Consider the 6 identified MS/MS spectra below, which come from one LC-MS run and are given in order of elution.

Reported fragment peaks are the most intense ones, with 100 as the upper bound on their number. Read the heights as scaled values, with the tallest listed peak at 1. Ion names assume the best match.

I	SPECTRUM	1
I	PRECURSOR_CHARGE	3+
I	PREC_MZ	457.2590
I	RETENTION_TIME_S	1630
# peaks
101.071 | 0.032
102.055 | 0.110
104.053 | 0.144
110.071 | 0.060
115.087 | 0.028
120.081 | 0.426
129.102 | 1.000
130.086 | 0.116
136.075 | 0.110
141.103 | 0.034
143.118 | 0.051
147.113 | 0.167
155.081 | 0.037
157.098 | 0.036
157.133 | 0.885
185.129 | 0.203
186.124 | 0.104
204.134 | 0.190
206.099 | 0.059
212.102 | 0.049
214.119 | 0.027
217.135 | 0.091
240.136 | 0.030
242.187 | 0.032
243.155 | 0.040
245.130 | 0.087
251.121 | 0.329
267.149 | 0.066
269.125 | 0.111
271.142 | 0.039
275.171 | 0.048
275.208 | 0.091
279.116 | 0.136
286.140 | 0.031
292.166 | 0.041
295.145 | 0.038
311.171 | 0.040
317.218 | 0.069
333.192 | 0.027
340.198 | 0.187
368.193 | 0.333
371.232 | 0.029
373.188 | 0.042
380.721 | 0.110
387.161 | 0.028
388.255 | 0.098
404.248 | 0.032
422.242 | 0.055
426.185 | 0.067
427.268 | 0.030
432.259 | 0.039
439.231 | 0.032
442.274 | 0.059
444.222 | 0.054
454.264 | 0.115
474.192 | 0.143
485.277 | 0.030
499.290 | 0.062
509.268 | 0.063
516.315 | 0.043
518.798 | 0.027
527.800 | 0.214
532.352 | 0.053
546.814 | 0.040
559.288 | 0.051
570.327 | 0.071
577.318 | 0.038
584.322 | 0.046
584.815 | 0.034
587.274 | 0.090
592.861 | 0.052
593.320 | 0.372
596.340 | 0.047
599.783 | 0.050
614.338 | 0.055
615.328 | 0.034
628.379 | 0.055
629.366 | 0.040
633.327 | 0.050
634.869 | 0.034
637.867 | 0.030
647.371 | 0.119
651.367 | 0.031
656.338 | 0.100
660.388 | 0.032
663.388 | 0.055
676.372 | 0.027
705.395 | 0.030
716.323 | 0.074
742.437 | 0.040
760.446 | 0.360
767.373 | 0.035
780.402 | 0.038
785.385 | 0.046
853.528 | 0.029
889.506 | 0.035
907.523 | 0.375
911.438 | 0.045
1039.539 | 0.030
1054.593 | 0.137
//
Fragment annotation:
ion	m/z
y1	147.113
y2	275.208
y3	404.248
y5	647.371
y7	907.523
y7++	454.264
y8	1054.593
y8++	527.800
y9++	593.320
b2	185.129
y1-H2O	129.102
y1-NH3	130.086
y5-H2O	629.366
y7-H2O	889.506
y8-H2O++	518.798
a2	157.133
internal IM-CO	217.135
internal IM	245.130
internal MF-CO	251.121
internal FF-CO	267.149
internal MF	279.116
internal FF	295.145
internal MFF	426.185
imm. E	102.055
imm. M	104.053
imm. F	120.081
Best match: AIMFFLDKEKK
Confidence in the match: 99%
Modified residues: none | Elemental formula: C65H104N14O16S | Explained intensity: 54% | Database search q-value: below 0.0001 | Residues the ladder does not order: A1-I2, F5-L6, D7-K8

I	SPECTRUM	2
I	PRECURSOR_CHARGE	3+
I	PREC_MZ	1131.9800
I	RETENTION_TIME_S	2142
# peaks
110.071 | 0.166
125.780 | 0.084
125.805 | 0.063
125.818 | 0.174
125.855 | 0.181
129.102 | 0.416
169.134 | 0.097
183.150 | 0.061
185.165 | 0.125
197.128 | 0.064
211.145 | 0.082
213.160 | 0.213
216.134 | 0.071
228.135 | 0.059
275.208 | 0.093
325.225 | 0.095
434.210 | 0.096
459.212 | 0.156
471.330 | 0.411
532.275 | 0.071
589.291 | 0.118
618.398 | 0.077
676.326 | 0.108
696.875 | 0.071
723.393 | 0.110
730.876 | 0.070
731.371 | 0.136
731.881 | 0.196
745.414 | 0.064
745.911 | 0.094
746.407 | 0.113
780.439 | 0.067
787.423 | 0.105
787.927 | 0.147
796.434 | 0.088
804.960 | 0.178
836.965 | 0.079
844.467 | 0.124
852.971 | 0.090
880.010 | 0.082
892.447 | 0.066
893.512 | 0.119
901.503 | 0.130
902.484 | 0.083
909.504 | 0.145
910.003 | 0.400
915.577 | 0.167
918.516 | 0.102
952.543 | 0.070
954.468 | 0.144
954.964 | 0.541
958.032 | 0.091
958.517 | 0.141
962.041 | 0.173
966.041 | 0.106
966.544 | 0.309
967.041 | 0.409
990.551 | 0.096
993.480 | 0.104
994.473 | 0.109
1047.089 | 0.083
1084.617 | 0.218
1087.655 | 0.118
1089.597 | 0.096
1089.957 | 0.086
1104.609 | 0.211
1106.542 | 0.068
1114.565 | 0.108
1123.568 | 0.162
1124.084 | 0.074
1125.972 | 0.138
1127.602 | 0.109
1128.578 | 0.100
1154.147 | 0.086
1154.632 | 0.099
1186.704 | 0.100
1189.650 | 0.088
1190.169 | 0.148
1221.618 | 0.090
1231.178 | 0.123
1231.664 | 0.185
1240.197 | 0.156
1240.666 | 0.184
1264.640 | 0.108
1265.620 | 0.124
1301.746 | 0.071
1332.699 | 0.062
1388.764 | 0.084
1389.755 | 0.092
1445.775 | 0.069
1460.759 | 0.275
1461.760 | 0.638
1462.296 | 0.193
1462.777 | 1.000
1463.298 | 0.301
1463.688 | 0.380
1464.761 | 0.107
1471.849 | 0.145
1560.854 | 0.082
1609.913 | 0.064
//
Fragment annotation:
ion	m/z
y2	275.208
y4	471.330
y5	618.398
y8	915.577
y10	1087.655
y11	1186.704
y12	1301.746
y14	1471.849
y15++	804.960
y18++	918.516
y30+++	1084.617
b13	1445.775
b13++	723.393
b16++	836.965
b17++	893.512
b18++	962.041
b19++	990.551
b20++	1047.089
b21++	1104.609
b22++	1154.147
b23++	1189.650
b24++	1240.197
b27++	1388.764
b28++	1462.296
y1-H2O	129.102
y15-NH3++	796.434
y18-H2O++	909.504
y18-NH3++	910.003
y19-H2O++	966.041
y19-NH3++	966.544
b24-H2O++	1231.178
b24-NH3++	1231.664
precursor-H2O+++	1125.972
internal LGG	228.135
internal PVK	325.225
imm. H	110.071
y19-NH3++ iso1	967.041
Best match: AAPPAHRVQLYLQLGGLHGLDVATPSLFPVKK
Confidence in the match: 90%
Modified residues: none | Elemental formula: C158H253N43O40 | Explained intensity: 39% | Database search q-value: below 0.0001 | Residues the ladder does not order: P3-Q13, P25-L27, P29-V30

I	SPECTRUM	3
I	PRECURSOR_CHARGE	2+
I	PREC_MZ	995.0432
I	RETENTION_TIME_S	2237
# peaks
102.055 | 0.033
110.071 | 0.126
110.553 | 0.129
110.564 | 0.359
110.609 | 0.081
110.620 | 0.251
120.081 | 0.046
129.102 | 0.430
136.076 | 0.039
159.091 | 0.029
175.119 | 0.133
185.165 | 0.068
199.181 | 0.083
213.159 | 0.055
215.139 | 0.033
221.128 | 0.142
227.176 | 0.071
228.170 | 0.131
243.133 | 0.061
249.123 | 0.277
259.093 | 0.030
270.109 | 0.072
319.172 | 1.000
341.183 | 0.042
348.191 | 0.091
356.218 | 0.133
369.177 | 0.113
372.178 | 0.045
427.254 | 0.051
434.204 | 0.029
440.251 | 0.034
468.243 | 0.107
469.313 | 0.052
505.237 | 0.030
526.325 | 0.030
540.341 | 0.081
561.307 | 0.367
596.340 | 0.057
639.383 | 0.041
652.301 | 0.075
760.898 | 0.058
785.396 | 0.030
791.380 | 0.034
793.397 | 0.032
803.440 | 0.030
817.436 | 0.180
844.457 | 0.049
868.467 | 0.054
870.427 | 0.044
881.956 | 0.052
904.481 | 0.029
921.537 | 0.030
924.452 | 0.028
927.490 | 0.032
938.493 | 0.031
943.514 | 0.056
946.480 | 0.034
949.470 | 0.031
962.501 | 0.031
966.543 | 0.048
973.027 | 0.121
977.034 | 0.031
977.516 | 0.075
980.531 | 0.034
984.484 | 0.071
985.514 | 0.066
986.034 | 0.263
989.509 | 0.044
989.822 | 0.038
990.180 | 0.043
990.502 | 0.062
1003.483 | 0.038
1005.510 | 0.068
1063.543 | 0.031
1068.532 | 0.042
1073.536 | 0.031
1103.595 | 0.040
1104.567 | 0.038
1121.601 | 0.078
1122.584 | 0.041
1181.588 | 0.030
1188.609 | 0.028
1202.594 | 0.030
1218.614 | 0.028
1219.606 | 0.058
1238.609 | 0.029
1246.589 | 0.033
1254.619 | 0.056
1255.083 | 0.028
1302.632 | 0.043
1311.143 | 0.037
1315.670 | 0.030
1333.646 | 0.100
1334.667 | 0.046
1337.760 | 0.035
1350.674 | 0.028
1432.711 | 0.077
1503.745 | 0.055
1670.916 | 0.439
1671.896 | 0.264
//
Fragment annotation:
ion	m/z
y1	175.119
y3	319.172
y4	434.204
y5	505.237
y6	652.301
y10	1121.601
y10++	561.307
y12	1350.674
y14++	760.898
y15++	817.436
y16++	881.956
y17++	938.493
b2	227.176
b3	356.218
b5	540.341
b8	868.467
b12	1337.760
b15	1670.916
y7-NH3	791.380
y9-NH3	1005.510
y10-H2O	1103.595
y10-NH3	1104.567
y11-H2O	1218.614
y11-NH3	1219.606
y12-NH3	1333.646
y13-NH3	1432.711
y14-NH3	1503.745
a2	199.181
precursor-H2O++	986.034
internal TL	215.139
internal IE	243.133
internal IELA	427.254
imm. E	102.055
imm. F	120.081
Best match: LIELAVNDVTLRFADGSR
Confidence in the match: 99%
Modified residues: none | Elemental formula: C87H145N25O28 | Explained intensity: 45% | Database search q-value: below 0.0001 | Residues the ladder does not order: N7-D8, V9-R12, G16-S17

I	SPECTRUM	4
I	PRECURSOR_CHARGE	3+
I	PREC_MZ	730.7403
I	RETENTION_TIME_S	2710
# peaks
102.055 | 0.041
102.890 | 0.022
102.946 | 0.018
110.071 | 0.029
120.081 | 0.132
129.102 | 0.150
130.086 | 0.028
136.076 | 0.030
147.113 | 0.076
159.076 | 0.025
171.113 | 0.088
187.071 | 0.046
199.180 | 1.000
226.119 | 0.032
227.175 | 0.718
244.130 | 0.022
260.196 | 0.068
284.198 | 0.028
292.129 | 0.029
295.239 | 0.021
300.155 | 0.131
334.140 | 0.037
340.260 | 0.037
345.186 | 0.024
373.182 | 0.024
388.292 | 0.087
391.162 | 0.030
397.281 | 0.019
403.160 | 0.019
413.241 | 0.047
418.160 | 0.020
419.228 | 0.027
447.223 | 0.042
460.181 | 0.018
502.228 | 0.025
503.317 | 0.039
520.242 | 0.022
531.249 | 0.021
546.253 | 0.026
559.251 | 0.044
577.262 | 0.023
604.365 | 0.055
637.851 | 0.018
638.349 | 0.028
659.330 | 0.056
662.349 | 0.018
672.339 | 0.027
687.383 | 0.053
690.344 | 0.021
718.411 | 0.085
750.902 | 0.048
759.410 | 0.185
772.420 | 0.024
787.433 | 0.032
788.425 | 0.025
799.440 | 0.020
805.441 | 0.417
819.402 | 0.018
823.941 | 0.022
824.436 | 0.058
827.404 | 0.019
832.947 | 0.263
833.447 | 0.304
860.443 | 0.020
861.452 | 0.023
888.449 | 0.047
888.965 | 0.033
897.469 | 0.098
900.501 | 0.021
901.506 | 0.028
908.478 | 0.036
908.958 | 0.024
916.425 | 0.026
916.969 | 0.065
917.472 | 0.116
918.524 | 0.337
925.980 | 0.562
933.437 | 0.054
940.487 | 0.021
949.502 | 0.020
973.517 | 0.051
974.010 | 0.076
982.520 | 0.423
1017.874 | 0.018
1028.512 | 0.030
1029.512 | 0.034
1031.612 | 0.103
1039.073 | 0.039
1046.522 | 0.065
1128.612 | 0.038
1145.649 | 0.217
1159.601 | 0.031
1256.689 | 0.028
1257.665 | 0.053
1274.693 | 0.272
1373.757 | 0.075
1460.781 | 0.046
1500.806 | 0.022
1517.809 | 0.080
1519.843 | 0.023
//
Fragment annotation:
ion	m/z
y1	147.113
y2	260.196
y3	388.292
y4	503.317
y5	604.365
y6	718.411
y7	805.441
y8	918.524
y9	1031.612
y10	1145.649
y11	1274.693
y11++	637.851
y12	1373.757
y12++	687.383
y13	1460.781
y14	1517.809
y14++	759.410
y15++	832.947
y16++	897.469
y17++	925.980
y18++	982.520
y19++	1039.073
b2	227.175
b3	340.260
b4	397.281
b11	1159.601
y1-H2O	129.102
y1-NH3	130.086
y7-H2O	787.433
y7-NH3	788.425
y8-NH3	901.506
y10-NH3	1128.612
y11-H2O	1256.689
y11-NH3	1257.665
y14-NH3	1500.806
y14-NH3++	750.902
y15-H2O++	823.941
y15-NH3++	824.436
y16-NH3++	888.965
y17-H2O++	916.969
y17-NH3++	917.472
y18-H2O++	973.517
y18-NH3++	974.010
b8-H2O	799.440
a2	199.180
internal GE-CO	159.076
internal IG	171.113
internal GE	187.071
internal DK	244.130
internal LIG	284.198
internal FGS	292.129
internal IGE	300.155
internal GEF	334.140
internal GEFG	391.162
internal LIGE	413.241
internal SNTD	418.160
internal IGEF	447.223
imm. E	102.055
imm. F	120.081
y11++ iso1	638.349
y15++ iso1	833.447
Best match: LLIGEFGSVENLLSNTDKLK
Confidence in the match: 99%
Modified residues: none | Elemental formula: C98H164N24O32 | Explained intensity: 87% | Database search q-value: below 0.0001 | Residues the ladder does not order: none

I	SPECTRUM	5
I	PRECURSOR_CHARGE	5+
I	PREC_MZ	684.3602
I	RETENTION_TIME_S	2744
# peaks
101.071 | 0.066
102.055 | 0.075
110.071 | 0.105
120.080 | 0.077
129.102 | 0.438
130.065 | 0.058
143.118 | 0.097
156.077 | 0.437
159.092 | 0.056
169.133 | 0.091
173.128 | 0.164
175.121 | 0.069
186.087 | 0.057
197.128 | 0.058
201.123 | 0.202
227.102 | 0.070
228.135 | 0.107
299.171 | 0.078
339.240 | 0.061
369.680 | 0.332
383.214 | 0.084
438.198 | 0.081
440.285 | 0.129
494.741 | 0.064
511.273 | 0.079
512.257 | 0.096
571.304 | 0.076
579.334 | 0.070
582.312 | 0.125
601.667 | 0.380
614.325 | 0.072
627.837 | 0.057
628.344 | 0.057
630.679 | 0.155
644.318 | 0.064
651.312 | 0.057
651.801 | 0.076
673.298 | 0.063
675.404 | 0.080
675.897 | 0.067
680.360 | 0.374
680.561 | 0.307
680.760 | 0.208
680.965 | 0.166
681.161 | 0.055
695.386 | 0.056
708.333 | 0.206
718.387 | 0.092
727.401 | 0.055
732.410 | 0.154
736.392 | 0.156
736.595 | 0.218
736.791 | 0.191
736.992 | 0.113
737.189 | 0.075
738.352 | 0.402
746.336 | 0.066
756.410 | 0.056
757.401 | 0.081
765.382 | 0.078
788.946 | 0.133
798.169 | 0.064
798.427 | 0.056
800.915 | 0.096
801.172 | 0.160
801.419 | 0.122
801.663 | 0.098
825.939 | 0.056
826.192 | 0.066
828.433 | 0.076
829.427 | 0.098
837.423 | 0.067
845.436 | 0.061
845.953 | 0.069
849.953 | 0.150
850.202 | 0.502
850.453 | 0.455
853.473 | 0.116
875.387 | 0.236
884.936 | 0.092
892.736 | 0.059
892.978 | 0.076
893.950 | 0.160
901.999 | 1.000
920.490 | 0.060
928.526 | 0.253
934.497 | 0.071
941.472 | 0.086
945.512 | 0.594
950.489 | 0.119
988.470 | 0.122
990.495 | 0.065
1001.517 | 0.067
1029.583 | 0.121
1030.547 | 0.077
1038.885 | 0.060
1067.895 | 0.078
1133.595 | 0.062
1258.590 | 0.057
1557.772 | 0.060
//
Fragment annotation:
ion	m/z
y1	175.121
y3	383.214
y4	511.273
y5	582.312
y6	695.386
y13++	732.410
y14++	788.946
y15++	853.473
y16++	901.999
y16+++	601.667
y17++	945.512
y17+++	630.679
b2	201.123
b6	571.304
b7	727.401
b13++	651.312
b14++	708.333
y16-H2O++	892.978
a2	173.128
precursor-H2O^5	680.760
imm. Q	101.071
imm. E	102.055
imm. H	110.071
precursor-H2O^5 iso1	680.965
precursor-H2O^5 iso2	681.161
Best match: LSGEALRSPGSMDNISPEIVARIAEEIAQAHR
Confidence in the match: 90%
Modified residues: none | Elemental formula: C144H241N45O49S | Explained intensity: 32% | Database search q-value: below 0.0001 | Residues the ladder does not order: L1-S2, G3-L6, S8-D13, V20-E26, A30-H31

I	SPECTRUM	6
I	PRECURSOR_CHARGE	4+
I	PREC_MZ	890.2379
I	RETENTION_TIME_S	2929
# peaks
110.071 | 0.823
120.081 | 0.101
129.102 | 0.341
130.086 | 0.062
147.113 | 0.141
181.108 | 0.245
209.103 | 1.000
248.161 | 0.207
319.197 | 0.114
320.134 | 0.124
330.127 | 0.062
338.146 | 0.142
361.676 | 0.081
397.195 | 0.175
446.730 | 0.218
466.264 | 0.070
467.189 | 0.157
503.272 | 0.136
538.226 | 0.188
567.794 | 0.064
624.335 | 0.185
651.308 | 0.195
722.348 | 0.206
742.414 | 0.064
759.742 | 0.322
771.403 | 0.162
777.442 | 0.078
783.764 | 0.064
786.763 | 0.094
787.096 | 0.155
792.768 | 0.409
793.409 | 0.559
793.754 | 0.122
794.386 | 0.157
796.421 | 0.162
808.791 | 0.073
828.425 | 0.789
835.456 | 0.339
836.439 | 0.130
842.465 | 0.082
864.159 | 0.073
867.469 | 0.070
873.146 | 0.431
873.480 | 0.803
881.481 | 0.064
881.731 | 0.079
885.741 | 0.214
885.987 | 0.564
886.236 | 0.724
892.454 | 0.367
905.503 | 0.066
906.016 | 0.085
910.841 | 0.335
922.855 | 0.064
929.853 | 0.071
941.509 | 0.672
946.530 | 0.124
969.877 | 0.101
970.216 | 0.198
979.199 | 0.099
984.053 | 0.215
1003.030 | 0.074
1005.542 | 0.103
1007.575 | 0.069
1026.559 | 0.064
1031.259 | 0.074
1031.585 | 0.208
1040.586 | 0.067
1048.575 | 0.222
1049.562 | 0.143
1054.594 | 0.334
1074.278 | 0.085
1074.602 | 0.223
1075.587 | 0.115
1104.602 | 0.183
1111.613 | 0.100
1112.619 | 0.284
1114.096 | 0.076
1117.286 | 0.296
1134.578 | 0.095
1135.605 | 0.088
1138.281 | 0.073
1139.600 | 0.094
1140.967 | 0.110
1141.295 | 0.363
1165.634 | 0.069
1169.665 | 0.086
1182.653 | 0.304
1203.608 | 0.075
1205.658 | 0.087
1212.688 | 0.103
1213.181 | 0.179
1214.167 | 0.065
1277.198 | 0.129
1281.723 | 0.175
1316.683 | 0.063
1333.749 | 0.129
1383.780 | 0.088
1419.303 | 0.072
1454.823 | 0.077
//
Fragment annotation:
ion	m/z
y1	147.113
y2	248.161
y3	319.197
y4	466.264
y6	624.335
y7	771.403
y8	828.425
y9	941.509
y10	1054.594
y11	1182.653
y12	1281.723
y15++	777.442
y17++	906.016
y19++	984.053
y20++	1048.575
y21++	1112.619
y23++	1212.688
y23+++	808.791
y24++	1277.198
y25++	1333.749
y28+++	969.877
y29+++	1007.575
y30+++	1031.259
y31+++	1074.278
y32+++	1117.286
y33+++	1140.967
b2	209.103
b3	338.146
b4	467.189
b5	538.226
b6	651.308
b7	722.348
b7++	361.676
b8++	397.195
b9	892.454
b9++	446.730
b10	1005.542
b10++	503.272
b11	1134.578
b11++	567.794
b15++	796.421
b19++	1003.030
b22+++	759.742
b23+++	792.768
b24+++	835.456
b25+++	873.146
b26+++	910.841
b27+++	929.853
y1-H2O	129.102
y1-NH3	130.086
y11-NH3	1165.634
y18-H2O++	946.530
b3-H2O	320.134
b12-H2O	1203.608
b13-H2O	1316.683
a2	181.108
precursor-H2O++++	885.741
precursor-NH3++++	885.987
internal AEE	330.127
imm. H	110.071
imm. F	120.081
b25+++ iso1	873.480
precursor-NH3++++ iso1	886.236
y28+++ iso1	970.216
y30+++ iso1	1031.585
y33+++ iso1	1141.295
y23++ iso1	1213.181
Best match: HAEEALAAVLESIKEGVKESGKVQIIGFGTFATK
Confidence in the match: 99%
Modified residues: none | Elemental formula: C160H261N41O50 | Explained intensity: 81% | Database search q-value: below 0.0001 | Residues the ladder does not order: S12-I13, G16-V17, K18-E19, S20-K22, G29-T30

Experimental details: Material from Akkermansia muciniphila ATCC BAA-835 was analysed. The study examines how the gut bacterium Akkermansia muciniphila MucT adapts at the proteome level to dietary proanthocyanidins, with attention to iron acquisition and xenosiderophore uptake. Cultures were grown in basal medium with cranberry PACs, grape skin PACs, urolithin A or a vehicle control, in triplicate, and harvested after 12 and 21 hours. The proteins underwent trypsin digestion. Run on Orbitrap Exploris 480, fragmented with HCD.